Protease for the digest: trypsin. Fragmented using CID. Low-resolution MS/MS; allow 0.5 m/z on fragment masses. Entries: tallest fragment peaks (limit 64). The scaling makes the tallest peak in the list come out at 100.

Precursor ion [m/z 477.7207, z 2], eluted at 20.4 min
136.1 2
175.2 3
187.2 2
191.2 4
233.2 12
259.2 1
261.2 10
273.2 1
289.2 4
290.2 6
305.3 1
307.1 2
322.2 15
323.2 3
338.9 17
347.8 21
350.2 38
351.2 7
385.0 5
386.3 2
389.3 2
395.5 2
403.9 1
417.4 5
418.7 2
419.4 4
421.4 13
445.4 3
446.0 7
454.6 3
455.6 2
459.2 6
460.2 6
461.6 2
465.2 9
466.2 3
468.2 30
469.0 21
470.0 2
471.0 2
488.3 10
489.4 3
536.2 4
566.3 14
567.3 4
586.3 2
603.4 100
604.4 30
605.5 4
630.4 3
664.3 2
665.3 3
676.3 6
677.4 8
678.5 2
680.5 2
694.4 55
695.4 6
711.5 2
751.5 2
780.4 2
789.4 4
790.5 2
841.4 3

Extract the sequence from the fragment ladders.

The precursor at m/z 477.7207 with charge 2+ has a neutral mass of 953.427 Da.

Starting from water plus a proton (19.018), the y series reads from the C-terminus:
y1 175.2: +156.2 = R
y2 290.2: +115.0 = D
y3 419.4: +129.2 = E
y4 566.3: +146.9 = tentatively F, or M(+15.99)
y5 694.4: +128.1 = K/Q
y6 841.4: +147.0 = F
Beyond the last y ion, up to the whole peptide (MH+): 113.0 = L/I

The b series goes from the N-terminus, and its starting value is a proton (1.007):
b2 261.2: +260.2 = a gap (could be E + M, or F + L/I, or L/I + M(+15.99), or P + Y, in either order)
b3 389.3: +128.1 = K/Q
b4 536.2: +146.9 = tentatively F, or M(+15.99)
b5 665.3: +129.1 = E
Beyond the last b ion, up to the whole peptide (MH+, less water): 271.1 = a gap (could be D + R, in either order)

What the steps support is LF(K/Q)<146.9>EDR; they leave the rest open. Each L may be isoleucine.

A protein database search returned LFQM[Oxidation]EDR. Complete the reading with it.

M[Oxidation] accounts for the 146.9 gap (calc. 147.035).
The whole peptide comes to 953.428 Da, against 953.427 measured.

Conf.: almost certain
Annotation:
mz,ion
175.2,y1
290.2,y2
419.4,y3
566.3,y4
694.4,y5
347.8,y5++
841.4,y6
421.4,y6++
261.2,b2
389.3,b3
536.2,b4
665.3,b5
676.3,y5-H2O
677.4,y5-NH3
338.9,y5-H2O++
233.2,a2
567.3,y4 M+1
678.5,y5-NH3 M+1
695.4,y5 M+1